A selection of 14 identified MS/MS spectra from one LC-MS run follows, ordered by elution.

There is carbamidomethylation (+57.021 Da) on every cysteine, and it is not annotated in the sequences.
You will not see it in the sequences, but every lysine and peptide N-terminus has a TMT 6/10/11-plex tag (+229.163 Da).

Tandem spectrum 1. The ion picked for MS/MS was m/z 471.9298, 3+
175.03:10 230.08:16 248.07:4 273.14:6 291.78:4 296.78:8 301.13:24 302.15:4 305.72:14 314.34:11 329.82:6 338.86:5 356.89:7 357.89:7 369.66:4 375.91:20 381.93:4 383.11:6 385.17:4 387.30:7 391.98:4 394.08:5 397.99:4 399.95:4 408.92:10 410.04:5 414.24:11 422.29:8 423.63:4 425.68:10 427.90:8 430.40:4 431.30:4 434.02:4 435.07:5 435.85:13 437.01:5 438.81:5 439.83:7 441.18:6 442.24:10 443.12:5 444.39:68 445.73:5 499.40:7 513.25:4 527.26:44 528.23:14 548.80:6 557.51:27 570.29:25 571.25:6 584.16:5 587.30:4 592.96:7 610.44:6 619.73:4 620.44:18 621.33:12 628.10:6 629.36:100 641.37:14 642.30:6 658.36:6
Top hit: APETQAGAQRR
Est. probability: 0.99
Formula: C55[13C]4H101N20[15N]O19
Share of listed intensity explained: 41%
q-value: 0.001
Peak identities: 175.03 -> y1, 230.08 -> y3(2+), 587.30 -> y5, 658.36 -> y6, 444.39 -> y8(2+), 296.78 -> y8(3+), 557.51 -> y10(2+), 301.13 -> b1, 527.26 -> b3, 414.24 -> b6(2+), 620.44 -> b10(2+), 442.24 -> y3-NH3, 570.29 -> y5-NH3, 528.23 -> b3 iso1, 571.25 -> y5-NH3 iso1

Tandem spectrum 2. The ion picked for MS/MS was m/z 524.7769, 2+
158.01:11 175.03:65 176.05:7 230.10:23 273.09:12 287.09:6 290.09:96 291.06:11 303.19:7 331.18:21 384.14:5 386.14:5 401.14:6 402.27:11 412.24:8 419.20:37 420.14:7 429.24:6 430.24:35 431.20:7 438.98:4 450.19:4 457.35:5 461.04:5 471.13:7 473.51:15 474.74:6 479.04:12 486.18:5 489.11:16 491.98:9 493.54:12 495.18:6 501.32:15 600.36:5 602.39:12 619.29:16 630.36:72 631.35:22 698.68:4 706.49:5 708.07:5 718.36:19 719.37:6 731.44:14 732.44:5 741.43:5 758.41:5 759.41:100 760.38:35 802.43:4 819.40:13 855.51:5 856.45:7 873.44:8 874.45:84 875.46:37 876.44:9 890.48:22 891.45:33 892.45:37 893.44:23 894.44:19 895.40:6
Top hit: TVAEEDR
Est. probability: 0.99
Formula: C40[13C]4H74N11[15N]O17
Share of listed intensity explained: 66%
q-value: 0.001
Species: Pelagomonas calceolata
Peak identities: 175.03 -> y1, 290.09 -> y2, 419.20 -> y3, 619.29 -> y5, 718.36 -> y6, 331.18 -> b1, 430.24 -> b2, 501.32 -> b3, 630.36 -> b4, 759.41 -> b5, 874.45 -> b6, 158.01 -> y1-NH3, 273.09 -> y2-NH3, 401.14 -> y3-H2O, 412.24 -> b2-H2O, 741.43 -> b5-H2O, 856.45 -> b6-H2O, 303.19 -> a1, 402.27 -> a2, 731.44 -> a5, 420.14 -> y3 iso1, 431.20 -> b2 iso1, 631.35 -> b4 iso1, 719.37 -> y6 iso1, 760.38 -> b5 iso1, 875.46 -> b6 iso1

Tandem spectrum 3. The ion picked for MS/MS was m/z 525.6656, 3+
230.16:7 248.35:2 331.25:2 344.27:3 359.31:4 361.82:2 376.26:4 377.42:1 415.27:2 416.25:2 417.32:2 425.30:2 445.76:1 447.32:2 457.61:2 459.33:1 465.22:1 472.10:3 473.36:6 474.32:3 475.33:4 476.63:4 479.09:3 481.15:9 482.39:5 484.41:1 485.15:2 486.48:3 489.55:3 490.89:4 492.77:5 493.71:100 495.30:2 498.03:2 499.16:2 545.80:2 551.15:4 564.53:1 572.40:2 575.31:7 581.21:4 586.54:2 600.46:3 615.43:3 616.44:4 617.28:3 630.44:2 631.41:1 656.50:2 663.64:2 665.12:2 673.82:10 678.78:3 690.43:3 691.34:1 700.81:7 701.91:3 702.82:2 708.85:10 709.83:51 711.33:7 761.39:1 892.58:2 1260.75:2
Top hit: NAAEQKVK
Est. probability: 0.90
Formula: C61[13C]12H126N15[15N]3O19
Share of listed intensity explained: 13%
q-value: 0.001
Species: Pelagomonas calceolata
Peak identities: 376.26 -> y1, 475.33 -> y2, 481.15 -> y4(2+), 581.21 -> y6(2+), 616.44 -> y7(2+), 344.27 -> b1, 415.27 -> b2, 486.48 -> b3, 615.43 -> b4, 551.15 -> b6(2+), 600.46 -> b7(2+), 359.31 -> y1-NH3

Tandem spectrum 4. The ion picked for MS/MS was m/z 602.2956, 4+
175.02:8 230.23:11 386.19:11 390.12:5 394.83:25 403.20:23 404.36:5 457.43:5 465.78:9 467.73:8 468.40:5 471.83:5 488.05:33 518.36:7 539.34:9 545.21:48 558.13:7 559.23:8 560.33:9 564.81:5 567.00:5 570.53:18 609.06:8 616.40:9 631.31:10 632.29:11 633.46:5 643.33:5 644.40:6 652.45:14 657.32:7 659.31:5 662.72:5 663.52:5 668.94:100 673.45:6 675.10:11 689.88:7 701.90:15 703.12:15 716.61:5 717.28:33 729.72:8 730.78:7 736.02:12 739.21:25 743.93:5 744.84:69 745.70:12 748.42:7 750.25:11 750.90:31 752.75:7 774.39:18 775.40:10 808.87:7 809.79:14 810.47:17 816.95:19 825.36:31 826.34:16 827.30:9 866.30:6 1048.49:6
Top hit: CLGVDRGASASEADRNDVER
Est. probability: 0.99
Formula: C92[13C]4H161N32[15N]O37S
Share of listed intensity explained: 58%
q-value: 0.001
Species: Pelagomonas calceolata
Peak identities: 175.02 -> y1, 403.20 -> y3, 518.36 -> y4, 632.29 -> y5, 394.83 -> y6(2+), 488.05 -> y8(2+), 675.10 -> y12(2+), 816.95 -> y15(2+), 545.21 -> y15(3+), 616.40 -> y17(3+), 390.12 -> b1, 560.33 -> b3, 659.31 -> b4, 774.39 -> b5, 465.78 -> b6(2+), 609.06 -> b10(2+), 652.45 -> b11(2+), 717.28 -> b12(2+), 809.79 -> b14(2+), 668.94 -> b17(3+), 744.84 -> b19(3+), 386.19 -> y3-NH3, 643.33 -> b11-H2O(2+), 631.31 -> y11(2+) or a4, 404.36 -> y3 iso1, 633.46 -> y5 iso1, 775.40 -> b5 iso1

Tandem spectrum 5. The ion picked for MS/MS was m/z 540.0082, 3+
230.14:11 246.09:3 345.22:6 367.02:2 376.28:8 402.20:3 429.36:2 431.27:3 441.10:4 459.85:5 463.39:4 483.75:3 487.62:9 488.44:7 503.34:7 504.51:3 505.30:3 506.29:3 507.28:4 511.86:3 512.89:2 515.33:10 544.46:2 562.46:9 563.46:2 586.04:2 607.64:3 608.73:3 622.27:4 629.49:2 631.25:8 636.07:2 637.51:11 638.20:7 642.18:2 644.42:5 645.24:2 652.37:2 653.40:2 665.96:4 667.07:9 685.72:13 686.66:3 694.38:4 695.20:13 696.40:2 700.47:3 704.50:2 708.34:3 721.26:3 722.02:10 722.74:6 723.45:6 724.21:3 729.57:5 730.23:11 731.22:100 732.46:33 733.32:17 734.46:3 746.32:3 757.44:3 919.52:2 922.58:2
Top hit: DGELIQKK
Est. probability: 0.90
Formula: C64[13C]12H131N14[15N]3O20
Share of listed intensity explained: 13%
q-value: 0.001
Species: Pelagomonas calceolata
Peak identities: 376.28 -> y1, 487.62 -> y4(2+), 544.46 -> y5(2+), 637.51 -> y7(2+), 345.22 -> b1, 402.20 -> b2, 644.42 -> b4, 757.44 -> b5, 503.34 -> a3, 645.24 -> b4 iso1

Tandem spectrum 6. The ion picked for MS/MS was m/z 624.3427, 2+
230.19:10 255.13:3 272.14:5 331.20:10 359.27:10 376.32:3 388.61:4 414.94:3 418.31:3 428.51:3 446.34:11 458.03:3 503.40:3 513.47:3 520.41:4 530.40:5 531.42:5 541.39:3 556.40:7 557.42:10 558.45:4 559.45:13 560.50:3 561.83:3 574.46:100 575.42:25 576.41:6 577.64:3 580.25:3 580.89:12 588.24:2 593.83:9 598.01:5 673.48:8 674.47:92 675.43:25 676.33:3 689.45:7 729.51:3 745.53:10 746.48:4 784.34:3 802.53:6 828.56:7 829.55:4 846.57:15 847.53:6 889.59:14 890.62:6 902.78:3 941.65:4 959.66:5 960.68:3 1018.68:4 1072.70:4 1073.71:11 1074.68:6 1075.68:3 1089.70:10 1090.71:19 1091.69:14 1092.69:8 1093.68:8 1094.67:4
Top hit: ESIDATLNR
Est. probability: 0.99
Formula: C49[13C]4H91N14[15N]O19
Share of listed intensity explained: 70%
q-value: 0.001
Species: Pelagomonas calceolata
Peak identities: 503.40 -> y4, 574.46 -> y5, 689.45 -> y6, 802.53 -> y7, 889.59 -> y8, 359.27 -> b1, 446.34 -> b2, 559.45 -> b3, 674.47 -> b4, 745.53 -> b5, 846.57 -> b6, 959.66 -> b7, 1073.71 -> b8, 556.40 -> y5-H2O, 557.42 -> y5-NH3, 541.39 -> b3-H2O, 828.56 -> b6-H2O, 941.65 -> b7-H2O, 331.20 -> a1, 418.31 -> a2, 558.45 -> y5-NH3 iso1, 560.50 -> b3 iso1, 575.42 -> y5 iso1, 675.43 -> b4 iso1, 746.48 -> b5 iso1, 829.55 -> b6-H2O iso1, 847.53 -> b6 iso1, 890.62 -> y8 iso1, 960.68 -> b7 iso1, 1074.68 -> b8 iso1

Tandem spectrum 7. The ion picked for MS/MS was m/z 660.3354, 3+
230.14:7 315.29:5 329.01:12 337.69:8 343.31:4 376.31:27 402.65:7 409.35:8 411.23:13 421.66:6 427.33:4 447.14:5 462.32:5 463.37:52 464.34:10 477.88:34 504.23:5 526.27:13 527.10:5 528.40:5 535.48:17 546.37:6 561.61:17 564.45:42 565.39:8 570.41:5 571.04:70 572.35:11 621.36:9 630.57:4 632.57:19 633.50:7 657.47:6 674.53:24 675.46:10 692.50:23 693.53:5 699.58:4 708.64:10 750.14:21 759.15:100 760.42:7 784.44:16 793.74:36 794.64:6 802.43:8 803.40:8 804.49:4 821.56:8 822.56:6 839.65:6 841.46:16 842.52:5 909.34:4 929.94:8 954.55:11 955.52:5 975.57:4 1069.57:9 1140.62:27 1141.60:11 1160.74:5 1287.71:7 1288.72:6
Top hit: SCGSYGIDAFQTSK
Est. probability: 0.99
Formula: C80[13C]8H137N19[15N]2O28S
Share of listed intensity explained: 74%
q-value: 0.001
Species: Pelagomonas calceolata
Peak identities: 376.31 -> y1, 463.37 -> y2, 564.45 -> y3, 692.50 -> y4, 839.65 -> y5, 621.36 -> b4, 784.44 -> b5, 841.46 -> b6, 954.55 -> b7, 477.88 -> b7(2+), 1069.57 -> b8, 535.48 -> b8(2+), 1140.62 -> b9, 571.04 -> b9(2+), 1287.71 -> b10, 708.64 -> b11(2+), 759.15 -> b12(2+), 802.43 -> b13(2+), 546.37 -> y3-H2O, 674.53 -> y4-H2O, 821.56 -> y5-H2O, 526.27 -> b8-H2O(2+), 699.58 -> b11-H2O(2+), 750.14 -> b12-H2O(2+), 793.74 -> b13-H2O(2+), 464.34 -> y2 iso1, 565.39 -> y3 iso1, 693.53 -> y4 iso1, 842.52 -> b6 iso1, 955.52 -> b7 iso1, 1141.60 -> b9 iso1, 1288.72 -> b10 iso1

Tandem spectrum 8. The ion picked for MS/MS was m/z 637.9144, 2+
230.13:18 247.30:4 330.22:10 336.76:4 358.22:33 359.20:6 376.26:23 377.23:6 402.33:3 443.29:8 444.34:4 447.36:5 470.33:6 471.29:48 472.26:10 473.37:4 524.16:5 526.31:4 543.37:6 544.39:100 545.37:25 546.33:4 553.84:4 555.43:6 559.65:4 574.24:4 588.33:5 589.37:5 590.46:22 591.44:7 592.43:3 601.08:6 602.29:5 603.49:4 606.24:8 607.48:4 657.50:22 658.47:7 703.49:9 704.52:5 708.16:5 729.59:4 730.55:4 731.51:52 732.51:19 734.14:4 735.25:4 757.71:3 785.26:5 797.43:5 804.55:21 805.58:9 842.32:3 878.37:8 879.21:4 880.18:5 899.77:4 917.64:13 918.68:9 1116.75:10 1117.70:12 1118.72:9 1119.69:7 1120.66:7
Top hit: QLFIPAK
Est. probability: 0.99
Formula: C56[13C]8H105N11[15N]2O13
Share of listed intensity explained: 66%
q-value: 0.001
Species: Pelagomonas calceolata
Peak identities: 376.26 -> y1, 447.36 -> y2, 544.39 -> y3, 657.50 -> y4, 804.55 -> y5, 917.64 -> y6, 358.22 -> b1, 471.29 -> b2, 731.51 -> b4, 526.31 -> y3-H2O, 330.22 -> a1, 443.29 -> a2, 590.46 -> a3, 703.49 -> a4, 377.23 -> y1 iso1, 472.26 -> b2 iso1, 545.37 -> y3 iso1, 658.47 -> y4 iso1, 732.51 -> b4 iso1, 805.58 -> y5 iso1, 918.68 -> y6 iso1

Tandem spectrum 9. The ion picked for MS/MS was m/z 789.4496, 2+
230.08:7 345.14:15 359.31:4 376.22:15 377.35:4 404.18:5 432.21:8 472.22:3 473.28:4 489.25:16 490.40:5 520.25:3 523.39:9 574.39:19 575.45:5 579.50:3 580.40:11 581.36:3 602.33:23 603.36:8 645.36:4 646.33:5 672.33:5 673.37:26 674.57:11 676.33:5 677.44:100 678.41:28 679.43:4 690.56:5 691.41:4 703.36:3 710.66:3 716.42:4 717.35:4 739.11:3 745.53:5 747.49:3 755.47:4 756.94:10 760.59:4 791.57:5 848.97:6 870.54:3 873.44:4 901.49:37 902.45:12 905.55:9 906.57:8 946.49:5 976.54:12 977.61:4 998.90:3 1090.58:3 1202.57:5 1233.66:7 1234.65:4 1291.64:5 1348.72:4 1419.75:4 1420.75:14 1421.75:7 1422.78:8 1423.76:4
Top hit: DSGLADLPGFK
Est. probability: 0.99
Formula: C66[13C]8H118N14[15N]2O21
Share of listed intensity explained: 68%
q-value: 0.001
Species: Pelagomonas calceolata
Peak identities: 376.22 -> y1, 523.39 -> y2, 580.40 -> y3, 677.44 -> y4, 905.55 -> y6, 976.54 -> y7, 1233.66 -> y10, 345.14 -> b1, 432.21 -> b2, 489.25 -> b3, 602.33 -> b4, 673.37 -> b5, 901.49 -> b7, 1202.57 -> b10, 359.31 -> y1-NH3, 472.22 -> b3-NH3, 404.18 -> a2, 574.39 -> a4, 645.36 -> a5, 873.44 -> a7, 377.35 -> y1 iso1, 490.40 -> b3 iso1, 581.36 -> y3 iso1, 603.36 -> b4 iso1, 678.41 -> y4 iso1, 902.45 -> b7 iso1, 977.61 -> y7 iso1, 1234.65 -> y10 iso1

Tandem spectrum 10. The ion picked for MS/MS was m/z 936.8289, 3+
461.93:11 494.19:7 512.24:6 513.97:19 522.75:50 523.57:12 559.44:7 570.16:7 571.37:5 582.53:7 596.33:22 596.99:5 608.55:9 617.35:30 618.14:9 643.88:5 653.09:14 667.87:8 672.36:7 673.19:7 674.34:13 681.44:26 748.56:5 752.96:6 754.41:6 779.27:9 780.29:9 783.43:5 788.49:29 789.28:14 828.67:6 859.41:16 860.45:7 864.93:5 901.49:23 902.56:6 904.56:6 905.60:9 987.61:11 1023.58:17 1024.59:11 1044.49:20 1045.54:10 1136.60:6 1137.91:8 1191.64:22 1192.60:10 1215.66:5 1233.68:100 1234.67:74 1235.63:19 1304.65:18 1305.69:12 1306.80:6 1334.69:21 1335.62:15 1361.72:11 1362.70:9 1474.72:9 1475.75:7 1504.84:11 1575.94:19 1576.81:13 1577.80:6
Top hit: LSEDGQQGFLGLTPLTPAALHEER
Est. probability: 0.99
Formula: C121[13C]4H199N32[15N]O40
Share of listed intensity explained: 72%
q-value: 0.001
Species: Pelagomonas calceolata
Peak identities: 570.16 -> y4, 754.41 -> y6, 461.93 -> y8(2+), 1023.58 -> y9, 512.24 -> y9(2+), 1136.60 -> y10, 1233.68 -> y11, 617.35 -> y11(2+), 1334.69 -> y12, 667.87 -> y12(2+), 1504.84 -> y14, 752.96 -> y14(2+), 559.44 -> b3, 674.34 -> b4, 859.41 -> b6, 987.61 -> b7, 1044.49 -> b8, 522.75 -> b8(2+), 1191.64 -> b9, 1304.65 -> b10, 1361.72 -> b11, 681.44 -> b11(2+), 1474.72 -> b12, 1575.94 -> b13, 788.49 -> b13(2+), 904.56 -> y8-H2O, 1215.66 -> y11-H2O, 860.45 -> b6 iso1, 1024.59 -> y9 iso1, 1045.54 -> b8 iso1, 1192.60 -> b9 iso1, 1234.67 -> y11 iso1, 1305.69 -> b10 iso1, 1335.62 -> y12 iso1, 1362.70 -> b11 iso1, 1475.75 -> b12 iso1, 1576.81 -> b13 iso1

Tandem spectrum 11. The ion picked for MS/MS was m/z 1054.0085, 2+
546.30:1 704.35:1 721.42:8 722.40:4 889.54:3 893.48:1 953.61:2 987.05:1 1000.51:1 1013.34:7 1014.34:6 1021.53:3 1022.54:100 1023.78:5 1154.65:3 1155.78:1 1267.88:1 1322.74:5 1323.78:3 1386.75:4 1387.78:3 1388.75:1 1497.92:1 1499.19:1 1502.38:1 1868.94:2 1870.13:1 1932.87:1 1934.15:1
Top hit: TSQM[Oxidation]FINFGDNGFLDR
Est. probability: 0.90
Formula: C90[13C]4H140N23[15N]O29S
Share of listed intensity explained: 73%
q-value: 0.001
Species: Pelagomonas calceolata
Peak identities: 721.42 -> y6, 1154.65 -> y10, 953.61 -> b6, 1386.75 -> b10, 1932.87 -> b15, 1022.54 -> y9-H2O, 722.40 -> y6 iso1, 1155.78 -> y10 iso1, 1387.78 -> b10 iso1

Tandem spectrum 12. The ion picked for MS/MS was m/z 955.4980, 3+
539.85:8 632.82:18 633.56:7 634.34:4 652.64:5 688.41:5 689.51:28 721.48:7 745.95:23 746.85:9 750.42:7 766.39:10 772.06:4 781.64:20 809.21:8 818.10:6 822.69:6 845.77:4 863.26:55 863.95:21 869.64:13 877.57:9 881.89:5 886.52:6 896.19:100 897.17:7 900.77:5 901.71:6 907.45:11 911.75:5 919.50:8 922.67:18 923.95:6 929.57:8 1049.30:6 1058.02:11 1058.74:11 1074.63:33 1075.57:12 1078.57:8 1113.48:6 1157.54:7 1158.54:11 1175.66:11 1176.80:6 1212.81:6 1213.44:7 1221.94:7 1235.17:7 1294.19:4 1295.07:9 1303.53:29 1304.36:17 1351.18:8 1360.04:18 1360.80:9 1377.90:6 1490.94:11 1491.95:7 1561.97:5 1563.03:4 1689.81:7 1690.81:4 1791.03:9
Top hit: YTAEQQQWLLAQTPQVQAQYLQ
Est. probability: 0.90
Formula: C127[13C]4H199N32[15N]O39
Share of listed intensity explained: 53%
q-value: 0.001
Species: Pelagomonas calceolata
Peak identities: 750.42 -> y6, 1074.63 -> y9, 1175.66 -> y10, 1078.57 -> b7, 632.82 -> b8(2+), 1377.90 -> b9, 689.51 -> b9(2+), 1490.94 -> b10, 745.95 -> b10(2+), 1561.97 -> b11, 781.64 -> b11(2+), 1689.81 -> b12, 1791.03 -> b13, 896.19 -> b13(2+), 1058.02 -> b16(2+), 1221.94 -> b19(2+), 1360.04 -> b21(2+), 1049.30 -> b16-H2O(2+), 1212.81 -> b19-H2O(2+), 1294.19 -> b20-H2O(2+), 1303.53 -> b20(2+) or y11, 1075.57 -> y9 iso1, 1176.80 -> y10 iso1, 1491.95 -> b10 iso1, 1563.03 -> b11 iso1, 1690.81 -> b12 iso1

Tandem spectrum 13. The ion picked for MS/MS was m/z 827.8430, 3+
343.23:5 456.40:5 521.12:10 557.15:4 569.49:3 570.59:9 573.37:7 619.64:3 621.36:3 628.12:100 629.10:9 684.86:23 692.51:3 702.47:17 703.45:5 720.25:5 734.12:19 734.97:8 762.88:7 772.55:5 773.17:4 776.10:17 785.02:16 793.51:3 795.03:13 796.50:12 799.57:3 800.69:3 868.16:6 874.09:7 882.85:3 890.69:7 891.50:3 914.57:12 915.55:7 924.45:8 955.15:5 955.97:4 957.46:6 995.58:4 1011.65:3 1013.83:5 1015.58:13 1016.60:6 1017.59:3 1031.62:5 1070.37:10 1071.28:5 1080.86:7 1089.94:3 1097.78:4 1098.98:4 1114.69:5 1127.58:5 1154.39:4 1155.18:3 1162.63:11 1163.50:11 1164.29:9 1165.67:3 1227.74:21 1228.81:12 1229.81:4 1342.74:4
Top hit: ILLNKVDLVTPDELTAIR
Est. probability: 0.99
Formula: C107[13C]8H199N25[15N]2O32
Share of listed intensity explained: 59%
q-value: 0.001
Peak identities: 573.37 -> y5, 702.47 -> y6, 914.57 -> y8, 1015.58 -> y9, 1114.69 -> y10, 1227.74 -> y11, 1342.74 -> y12, 1013.83 -> y16(2+), 1070.37 -> y17(2+), 343.23 -> b1, 456.40 -> b2, 569.49 -> b3, 521.12 -> b5(2+), 570.59 -> b6(2+), 628.12 -> b7(2+), 684.86 -> b8(2+), 734.12 -> b9(2+), 890.69 -> b12(2+), 955.15 -> b13(2+), 1011.65 -> b14(2+), 1097.78 -> b16(2+), 1154.39 -> b17(2+), 799.57 -> y7-H2O, 703.45 -> y6 iso1, 915.55 -> y8 iso1, 1016.60 -> y9 iso1, 1228.81 -> y11 iso1

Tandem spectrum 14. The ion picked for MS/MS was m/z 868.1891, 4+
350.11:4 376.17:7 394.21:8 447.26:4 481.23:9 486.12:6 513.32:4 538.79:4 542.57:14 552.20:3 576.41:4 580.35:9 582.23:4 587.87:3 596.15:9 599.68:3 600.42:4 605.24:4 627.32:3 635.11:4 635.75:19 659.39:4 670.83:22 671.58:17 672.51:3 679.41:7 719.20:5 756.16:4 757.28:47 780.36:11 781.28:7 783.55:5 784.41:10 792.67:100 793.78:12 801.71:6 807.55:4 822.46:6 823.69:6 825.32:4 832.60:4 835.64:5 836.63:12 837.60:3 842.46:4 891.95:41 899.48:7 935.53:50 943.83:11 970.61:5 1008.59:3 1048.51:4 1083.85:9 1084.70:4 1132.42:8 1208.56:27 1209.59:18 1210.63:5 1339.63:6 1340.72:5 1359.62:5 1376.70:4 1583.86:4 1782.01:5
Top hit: GLLSALDALDAADGAVVSPQPAPPAYSDNNPFS
Est. probability: 0.90
Formula: C151[13C]4H238N37[15N]O52
Share of listed intensity explained: 60%
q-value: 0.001
Species: Pelagomonas calceolata
Peak identities: 350.11 -> y3, 780.36 -> y7, 1208.56 -> y11, 1376.70 -> y13, 513.32 -> b3, 600.42 -> b4, 671.58 -> b5, 784.41 -> b6, 899.48 -> b7, 970.61 -> b8, 1083.85 -> b9, 542.57 -> b9(2+), 635.75 -> b11(2+), 670.83 -> b12(2+), 757.28 -> b14(2+), 1583.86 -> b15, 792.67 -> b15(2+), 1782.01 -> b17, 891.95 -> b17(2+), 447.26 -> y4-NH3, 1359.62 -> y13-NH3, 672.51 -> b5 iso1, 781.28 -> y7 iso1, 1084.70 -> b9 iso1, 1209.59 -> y11 iso1

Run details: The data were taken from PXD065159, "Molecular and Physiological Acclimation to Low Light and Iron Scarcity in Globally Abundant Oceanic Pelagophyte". Material from Pelagomonas calceolata was analysed. Cleavage enzyme: trypsin. MS2 spectra: CID, acquired on LTQ Orbitrap Velos. Low-resolution MS/MS; allow 0.5 m/z on fragment masses.